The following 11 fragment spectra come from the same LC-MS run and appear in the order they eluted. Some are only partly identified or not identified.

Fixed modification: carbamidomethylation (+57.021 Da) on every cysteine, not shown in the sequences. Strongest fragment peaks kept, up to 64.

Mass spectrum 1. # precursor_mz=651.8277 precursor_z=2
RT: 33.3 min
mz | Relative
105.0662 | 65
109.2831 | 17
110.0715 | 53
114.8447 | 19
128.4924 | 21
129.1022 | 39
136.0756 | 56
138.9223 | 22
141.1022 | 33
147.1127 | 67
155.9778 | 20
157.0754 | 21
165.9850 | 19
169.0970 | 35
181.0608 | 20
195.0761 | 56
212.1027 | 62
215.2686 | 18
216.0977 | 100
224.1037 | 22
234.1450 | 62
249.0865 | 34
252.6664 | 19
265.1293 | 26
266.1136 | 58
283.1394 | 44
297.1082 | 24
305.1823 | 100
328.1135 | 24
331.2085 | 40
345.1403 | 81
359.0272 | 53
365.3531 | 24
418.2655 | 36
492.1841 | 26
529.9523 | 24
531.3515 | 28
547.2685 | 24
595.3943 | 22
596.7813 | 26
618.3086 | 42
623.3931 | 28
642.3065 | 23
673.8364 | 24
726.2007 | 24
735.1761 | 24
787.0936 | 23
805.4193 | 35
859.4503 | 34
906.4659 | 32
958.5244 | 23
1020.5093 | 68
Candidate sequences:
* NPANTNCLIASK 0.99
Molecular formula: C53H91N17O19S; Protein match: Malate dehydrogenase (LOC127355049, A0A8C4GJ15); Order not shown by the fragments: N1-P2, N6-C7
Peak assignments:
129.1022: y1-H2O
147.1127: y1
195.0761: b2-NH3
212.1027: b2
234.1450: y2
265.1293: b3-H2O
266.1136: b3-NH3
283.1394: b3
305.1823: y3
418.2655: y4
531.3515: y5
805.4193: y7
906.4659: y8
1020.5093: y9

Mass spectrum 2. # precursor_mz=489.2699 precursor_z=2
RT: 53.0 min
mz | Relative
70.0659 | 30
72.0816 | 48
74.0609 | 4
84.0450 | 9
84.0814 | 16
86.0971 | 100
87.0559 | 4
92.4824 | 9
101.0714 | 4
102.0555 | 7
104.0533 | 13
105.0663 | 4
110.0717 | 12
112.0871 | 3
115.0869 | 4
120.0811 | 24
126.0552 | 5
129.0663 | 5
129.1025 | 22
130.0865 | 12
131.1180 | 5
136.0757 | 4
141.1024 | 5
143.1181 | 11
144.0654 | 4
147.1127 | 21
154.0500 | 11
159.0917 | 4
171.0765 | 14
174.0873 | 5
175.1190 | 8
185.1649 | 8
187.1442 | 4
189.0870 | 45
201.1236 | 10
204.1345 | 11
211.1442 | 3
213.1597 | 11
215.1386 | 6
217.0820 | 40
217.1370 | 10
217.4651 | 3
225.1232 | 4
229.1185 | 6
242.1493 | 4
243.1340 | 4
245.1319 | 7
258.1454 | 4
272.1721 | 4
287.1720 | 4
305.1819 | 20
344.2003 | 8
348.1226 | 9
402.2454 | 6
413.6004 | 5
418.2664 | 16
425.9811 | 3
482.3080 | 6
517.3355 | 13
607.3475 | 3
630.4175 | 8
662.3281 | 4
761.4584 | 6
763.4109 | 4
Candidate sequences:
* SEMIVITGK 0.99
Molecular formula: C42H76N10O14S; Order not shown by the fragments: S1-E2
Peak assignments:
72.0816: imm V
74.0609: imm T
84.0450: imm E-H2O
84.0814: imm K-NH3
86.0971: imm L/I
102.0555: imm E
104.0533: imm M
129.1025: y1-H2O
130.0865: y1-NH3
147.1127: y1
185.1649: internal IV-CO
187.1442: internal IT-CO
189.0870: a2
201.1236: y4-NH3++
204.1345: y2
213.1597: internal IV
215.1386: internal IT
217.0820: b2
217.1370: internal MI-CO
245.1319: internal MI
287.1720: y3-H2O
305.1819: y3
344.2003: internal MIV
348.1226: b3
418.2664: y4
517.3355: y5
630.4175: y6
761.4584: y7

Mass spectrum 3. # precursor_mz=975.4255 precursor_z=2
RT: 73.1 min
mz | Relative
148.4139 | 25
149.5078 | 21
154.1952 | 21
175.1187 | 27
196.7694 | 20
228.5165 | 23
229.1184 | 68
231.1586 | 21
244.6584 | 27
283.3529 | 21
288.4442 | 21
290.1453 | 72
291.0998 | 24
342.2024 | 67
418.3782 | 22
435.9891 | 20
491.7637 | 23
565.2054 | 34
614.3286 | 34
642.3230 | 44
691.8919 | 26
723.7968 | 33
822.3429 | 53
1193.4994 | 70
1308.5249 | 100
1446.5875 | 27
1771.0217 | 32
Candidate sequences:
* VELYHN(deam)GQWGTVCDDR 0.90
Molecular formula: C83H120N24O29S; Protein match: Soluble scavenger receptor cysteine-rich domain-containing protein SSC5D (LOC127367859, A0A8C4EB76); Order not shown by the fragments: V1-E2, Y4-H5, G7-W9, G10-V12, C13-D14
Peak assignments:
175.1187: y1
229.1184: b2
290.1453: y2
342.2024: b3
565.2054: y4
614.3286: a5
642.3230: b5
822.3429: y7
1193.4994: y10
1308.5249: y11

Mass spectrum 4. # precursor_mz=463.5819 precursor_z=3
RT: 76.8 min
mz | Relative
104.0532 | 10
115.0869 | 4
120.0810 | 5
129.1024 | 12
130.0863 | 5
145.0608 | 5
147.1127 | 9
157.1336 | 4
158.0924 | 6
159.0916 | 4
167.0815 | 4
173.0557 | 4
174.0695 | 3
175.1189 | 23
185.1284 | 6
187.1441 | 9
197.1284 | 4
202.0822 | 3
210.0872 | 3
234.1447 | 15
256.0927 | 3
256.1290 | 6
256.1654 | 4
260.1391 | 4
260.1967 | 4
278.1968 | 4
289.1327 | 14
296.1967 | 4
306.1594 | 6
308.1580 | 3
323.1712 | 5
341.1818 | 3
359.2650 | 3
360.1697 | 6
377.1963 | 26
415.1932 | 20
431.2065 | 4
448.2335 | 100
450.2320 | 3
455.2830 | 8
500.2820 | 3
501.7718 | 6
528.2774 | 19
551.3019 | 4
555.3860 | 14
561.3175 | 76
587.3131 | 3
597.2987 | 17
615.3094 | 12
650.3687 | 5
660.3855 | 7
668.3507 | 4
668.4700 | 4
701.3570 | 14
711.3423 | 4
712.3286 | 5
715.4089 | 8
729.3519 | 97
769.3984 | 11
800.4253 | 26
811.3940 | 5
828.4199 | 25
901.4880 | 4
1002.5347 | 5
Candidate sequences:
* N(deam)GTITWLRPDSK 0.65
* NGTITWLRPDSK with an M+1 precursor 0.15
* none of these 0.20
Deamidation and a 13C precursor both add about 1 Da.
Peak assignments under the best match:
129.1024: y1-H2O
130.0863: y1-NH3
145.0608: a2
147.1127: y1
159.0916: imm W
173.0557: b2
234.1447: y2
256.0927: b3-H2O
501.7718: y8++
715.4089: y6
901.4880: y7
1002.5347: y8

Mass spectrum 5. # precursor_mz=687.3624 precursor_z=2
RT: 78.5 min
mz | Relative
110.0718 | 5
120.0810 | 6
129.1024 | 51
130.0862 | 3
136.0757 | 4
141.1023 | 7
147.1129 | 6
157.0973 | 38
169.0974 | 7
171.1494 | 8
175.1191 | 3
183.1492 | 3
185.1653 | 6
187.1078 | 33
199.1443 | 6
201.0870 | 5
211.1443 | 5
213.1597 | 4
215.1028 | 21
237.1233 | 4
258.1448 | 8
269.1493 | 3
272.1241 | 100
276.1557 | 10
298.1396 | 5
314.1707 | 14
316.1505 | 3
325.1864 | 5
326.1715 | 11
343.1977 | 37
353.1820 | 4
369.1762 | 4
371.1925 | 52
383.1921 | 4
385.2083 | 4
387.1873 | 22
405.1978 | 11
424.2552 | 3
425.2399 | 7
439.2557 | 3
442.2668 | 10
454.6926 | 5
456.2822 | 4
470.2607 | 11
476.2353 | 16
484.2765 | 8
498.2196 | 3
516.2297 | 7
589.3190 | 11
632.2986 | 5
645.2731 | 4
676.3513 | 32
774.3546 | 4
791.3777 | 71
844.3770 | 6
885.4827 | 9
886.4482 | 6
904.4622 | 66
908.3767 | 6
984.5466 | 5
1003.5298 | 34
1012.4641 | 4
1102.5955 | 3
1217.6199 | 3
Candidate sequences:
* GVDVVLN(deam)SLAEEK 0.99
Molecular formula: C59H100N14O23; Order not shown by the fragments: G1-V2
Peak assignments:
129.1024: a2
130.0862: y1-NH3
147.1129: y1
157.0973: b2
171.1494: internal VV-CO
185.1653: internal VL-CO
187.1078: internal VD-CO
199.1443: internal VV
201.0870: internal AE
213.1597: internal VL
215.1028: internal VD
258.1448: y2-H2O
272.1241: b3
276.1557: y2
298.1396: internal LN(deam)S-H2O
314.1707: internal VDV
316.1505: internal LN(deam)S
343.1977: a4
353.1820: b4-H2O
371.1925: b4
387.1873: y3-H2O
405.1978: y3
442.2668: a5
470.2607: b5
476.2353: y4
589.3190: y5
676.3513: y6
774.3546: y7-NH3
791.3777: y7
886.4482: y8-H2O
904.4622: y8
1003.5298: y9
1102.5955: y10
1217.6199: y11

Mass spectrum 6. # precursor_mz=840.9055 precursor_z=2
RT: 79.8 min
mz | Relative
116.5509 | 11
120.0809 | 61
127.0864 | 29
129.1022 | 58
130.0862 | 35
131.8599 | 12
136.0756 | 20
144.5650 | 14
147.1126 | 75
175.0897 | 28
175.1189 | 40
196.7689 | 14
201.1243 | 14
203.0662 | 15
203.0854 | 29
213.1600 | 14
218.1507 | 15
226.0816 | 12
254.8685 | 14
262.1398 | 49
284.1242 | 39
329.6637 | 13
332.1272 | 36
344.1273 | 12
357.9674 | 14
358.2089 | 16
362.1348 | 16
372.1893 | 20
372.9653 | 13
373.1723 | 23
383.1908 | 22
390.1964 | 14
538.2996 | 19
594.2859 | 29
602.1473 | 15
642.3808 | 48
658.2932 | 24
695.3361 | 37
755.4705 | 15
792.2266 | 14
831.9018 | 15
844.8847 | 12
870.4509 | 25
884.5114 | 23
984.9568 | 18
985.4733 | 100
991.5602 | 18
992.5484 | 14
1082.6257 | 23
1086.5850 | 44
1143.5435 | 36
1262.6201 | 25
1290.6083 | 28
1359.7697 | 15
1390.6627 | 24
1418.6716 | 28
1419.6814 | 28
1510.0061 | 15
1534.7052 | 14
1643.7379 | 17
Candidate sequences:
* GWREEVLDTGFQDK with an M+1 precursor 0.99
Molecular formula: C74H110N20O25; Protein match: PX domain-containing protein (snx4, A0A8C4EZA6); Order not shown by the fragments: G1-E5, V6-L7
Peak assignments:
120.0809: imm F
129.1022: y1-H2O
130.0862: y1-NH3
147.1126: y1
213.1600: internal VL
262.1398: y2
372.1893: y3-H2O
373.1723: y3-NH3
390.1964: y3
594.2859: y5
658.2932: b5
695.3361: y6
870.4509: b7
985.4733: b8
1143.5435: b10
1262.6201: a11
1290.6083: b11
1418.6716: b12
1419.6814: y12-NH3

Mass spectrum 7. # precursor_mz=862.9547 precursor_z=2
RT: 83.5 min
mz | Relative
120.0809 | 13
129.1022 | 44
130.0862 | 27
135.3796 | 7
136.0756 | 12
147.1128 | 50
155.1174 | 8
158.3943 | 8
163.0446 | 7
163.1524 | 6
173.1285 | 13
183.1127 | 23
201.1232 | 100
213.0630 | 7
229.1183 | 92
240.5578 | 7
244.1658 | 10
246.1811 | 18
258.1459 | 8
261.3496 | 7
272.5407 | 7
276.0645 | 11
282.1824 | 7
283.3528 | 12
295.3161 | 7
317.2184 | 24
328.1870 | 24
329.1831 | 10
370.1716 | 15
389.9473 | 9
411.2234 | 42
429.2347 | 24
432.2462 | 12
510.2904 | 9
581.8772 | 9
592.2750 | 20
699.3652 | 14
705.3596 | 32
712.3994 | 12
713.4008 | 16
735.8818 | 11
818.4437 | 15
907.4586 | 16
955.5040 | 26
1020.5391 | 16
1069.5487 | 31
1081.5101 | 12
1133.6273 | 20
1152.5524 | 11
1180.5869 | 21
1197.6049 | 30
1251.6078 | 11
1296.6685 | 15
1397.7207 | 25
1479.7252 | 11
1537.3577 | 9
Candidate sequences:
* DLVTVQNHIICDAVK 0.75
* none of these 0.25
Peak assignments:
129.1022: y1-H2O
130.0862: y1-NH3
147.1128: y1
201.1232: a2
229.1183: b2
246.1811: y2
276.0645: internal CD
317.2184: y3
328.1870: b3
329.1831: internal TVQ
411.2234: b4-H2O
429.2347: b4
432.2462: y4
510.2904: b5-H2O
592.2750: y5
699.3652: y12++
705.3596: y6
818.4437: y7
907.4586: b8
955.5040: y8
1020.5391: b9
1069.5487: y9
1133.6273: b10
1180.5869: y10-NH3
1197.6049: y10
1296.6685: y11
1397.7207: y12
1479.7252: b13

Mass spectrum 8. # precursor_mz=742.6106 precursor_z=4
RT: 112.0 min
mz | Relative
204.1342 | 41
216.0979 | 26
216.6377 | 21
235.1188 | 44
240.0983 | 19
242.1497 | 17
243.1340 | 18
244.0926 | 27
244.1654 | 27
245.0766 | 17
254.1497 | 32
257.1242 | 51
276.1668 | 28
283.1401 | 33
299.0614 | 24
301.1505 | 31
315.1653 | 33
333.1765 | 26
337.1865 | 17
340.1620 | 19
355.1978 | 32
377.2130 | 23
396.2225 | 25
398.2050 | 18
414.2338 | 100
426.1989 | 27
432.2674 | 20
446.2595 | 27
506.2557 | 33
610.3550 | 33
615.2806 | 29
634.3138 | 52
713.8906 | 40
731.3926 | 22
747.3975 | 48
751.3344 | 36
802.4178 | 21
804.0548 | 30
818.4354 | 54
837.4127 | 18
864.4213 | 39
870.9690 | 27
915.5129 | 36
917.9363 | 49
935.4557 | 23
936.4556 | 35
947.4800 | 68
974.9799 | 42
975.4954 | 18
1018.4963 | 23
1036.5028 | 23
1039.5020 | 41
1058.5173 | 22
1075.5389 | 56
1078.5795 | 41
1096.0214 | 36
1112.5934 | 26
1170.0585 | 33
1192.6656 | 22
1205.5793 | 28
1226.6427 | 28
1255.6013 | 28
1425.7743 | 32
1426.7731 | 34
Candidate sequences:
* GQATVTAFNELSNHLLQEYSTDDTRR with an M+1 precursor 0.60
* none of these 0.40
Peak assignments:
216.6377: y3++
240.0983: b3-NH3
257.1242: b3
340.1620: b4-H2O
432.2674: y3
917.9363: y15++
1096.0214: y18++
1255.6013: y21++

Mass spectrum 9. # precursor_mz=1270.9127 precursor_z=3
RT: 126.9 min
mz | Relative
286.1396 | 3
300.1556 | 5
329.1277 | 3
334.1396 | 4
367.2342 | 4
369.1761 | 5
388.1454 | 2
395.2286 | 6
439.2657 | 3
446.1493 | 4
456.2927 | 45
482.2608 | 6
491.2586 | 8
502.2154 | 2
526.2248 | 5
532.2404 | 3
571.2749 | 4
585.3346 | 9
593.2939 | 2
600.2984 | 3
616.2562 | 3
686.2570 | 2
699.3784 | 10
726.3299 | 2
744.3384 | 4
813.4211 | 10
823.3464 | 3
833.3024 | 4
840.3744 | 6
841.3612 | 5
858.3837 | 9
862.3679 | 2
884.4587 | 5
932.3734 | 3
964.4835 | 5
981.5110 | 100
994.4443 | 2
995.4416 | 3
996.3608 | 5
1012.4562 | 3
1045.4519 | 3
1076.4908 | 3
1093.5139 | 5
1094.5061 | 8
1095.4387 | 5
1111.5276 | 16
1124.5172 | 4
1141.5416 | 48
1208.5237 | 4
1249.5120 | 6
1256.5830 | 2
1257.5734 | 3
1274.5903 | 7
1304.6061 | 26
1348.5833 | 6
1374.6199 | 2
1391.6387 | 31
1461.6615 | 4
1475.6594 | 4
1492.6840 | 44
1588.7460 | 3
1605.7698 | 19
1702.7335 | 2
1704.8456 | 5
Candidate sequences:
* ELGLSEDNPGVYN(deam)GSWGGSGEVITSYCPANNEPIAR 0.80
* none of these 0.20
Peak assignments:
286.1396: internal GEV
300.1556: b3
329.1277: internal CPA
395.2286: b4-H2O
439.2657: y4-NH3
446.1493: internal SEDN
456.2927: y4
482.2608: b5-H2O
491.2586: y9++
526.2248: internal PANNE
532.2404: internal PGVYN(deam)
571.2749: y10++
585.3346: y5
699.3784: y6
726.3299: b7-H2O
744.3384: b7
813.4211: y7
840.3744: b8-H2O
841.3612: b8-NH3
858.3837: b8
884.4587: y8
964.4835: y9-NH3
981.5110: y9
994.4443: b10-H2O
995.4416: b10-H2O isotope
1012.4562: b10
1093.5139: b11-H2O
1094.5061: b11-NH3
1111.5276: b11
1124.5172: y10-NH3
1141.5416: y10
1256.5830: b12-H2O
1257.5734: b12-NH3
1274.5903: b12
1304.6061: y11
1374.6199: y12-NH3
1391.6387: y12
1475.6594: y13-NH3
1492.6840: y13
1588.7460: y14-NH3
1605.7698: y14
1702.7335: b16-NH3
1704.8456: y15

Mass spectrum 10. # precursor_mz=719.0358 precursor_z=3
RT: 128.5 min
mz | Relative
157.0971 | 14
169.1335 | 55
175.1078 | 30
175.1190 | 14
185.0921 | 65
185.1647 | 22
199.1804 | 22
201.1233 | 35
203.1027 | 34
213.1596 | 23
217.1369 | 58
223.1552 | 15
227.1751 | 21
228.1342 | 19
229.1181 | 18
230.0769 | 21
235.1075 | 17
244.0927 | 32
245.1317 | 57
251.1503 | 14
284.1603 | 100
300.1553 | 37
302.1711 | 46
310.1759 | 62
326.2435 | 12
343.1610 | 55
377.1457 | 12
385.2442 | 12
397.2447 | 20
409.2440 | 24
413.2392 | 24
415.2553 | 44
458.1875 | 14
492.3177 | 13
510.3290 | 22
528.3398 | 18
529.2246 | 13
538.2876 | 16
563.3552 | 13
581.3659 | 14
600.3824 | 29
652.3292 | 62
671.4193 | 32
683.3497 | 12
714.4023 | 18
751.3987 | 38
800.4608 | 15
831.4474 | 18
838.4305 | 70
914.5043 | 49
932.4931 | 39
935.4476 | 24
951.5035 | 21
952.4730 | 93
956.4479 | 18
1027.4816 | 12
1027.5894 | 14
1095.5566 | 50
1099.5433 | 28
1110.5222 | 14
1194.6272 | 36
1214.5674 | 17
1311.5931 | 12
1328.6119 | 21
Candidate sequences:
* HILGFDTGDATLNEAAQILR 0.90
Molecular formula: C94H151N27O31; Protein match: RNA transcription, translation and transport factor protein (rtraf, A0A8P4KFZ1); Order not shown by the fragments: H1-I2, L3-D6, T7-D9, A16-L19
Peak assignments:
175.1190: y1
223.1552: a2
251.1503: b2
600.3824: y5
671.4193: y6
683.3497: b6
800.4608: y7
914.5043: y8
956.4479: b9
1027.4816: b10
1027.5894: y9
1110.5222: b11-H2O

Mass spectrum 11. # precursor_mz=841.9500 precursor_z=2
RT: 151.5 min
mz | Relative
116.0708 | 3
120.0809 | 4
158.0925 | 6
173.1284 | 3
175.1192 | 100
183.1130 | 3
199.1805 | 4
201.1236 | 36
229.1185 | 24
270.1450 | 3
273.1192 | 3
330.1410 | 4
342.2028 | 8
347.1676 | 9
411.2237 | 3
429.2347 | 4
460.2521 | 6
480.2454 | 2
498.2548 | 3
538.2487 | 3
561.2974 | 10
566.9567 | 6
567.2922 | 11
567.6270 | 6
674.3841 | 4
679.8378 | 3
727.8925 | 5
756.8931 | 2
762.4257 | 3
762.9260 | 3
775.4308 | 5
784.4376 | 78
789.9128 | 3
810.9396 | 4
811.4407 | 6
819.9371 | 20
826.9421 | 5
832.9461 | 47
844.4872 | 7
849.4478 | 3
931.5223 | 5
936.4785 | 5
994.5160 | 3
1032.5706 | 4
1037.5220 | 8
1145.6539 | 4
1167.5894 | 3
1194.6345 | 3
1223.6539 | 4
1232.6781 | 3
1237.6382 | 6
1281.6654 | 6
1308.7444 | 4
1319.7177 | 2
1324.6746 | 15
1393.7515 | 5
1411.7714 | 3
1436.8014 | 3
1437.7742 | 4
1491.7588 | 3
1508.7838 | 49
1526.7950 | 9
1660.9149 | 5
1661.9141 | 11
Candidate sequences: no peptide assigned

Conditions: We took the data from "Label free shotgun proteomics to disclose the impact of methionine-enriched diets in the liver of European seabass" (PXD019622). Sampled organism(s): Dicentrarchus labrax. Liver protein extracted in urea/thiourea/CHAPS, 2-D cleanup, SP3 preparation, Trypsin/LysC digestion; nanoLC on 50 cm C18 EASY-Spray column coupled to Q Exactive, positive DDA top-10 HCD; TOP3 precursor-intensity label-free quantification. Sample conditions: material: liver; time: 85 days of feeding. Proteolytic enzyme: trypsin. Instrument used: Q Exactive.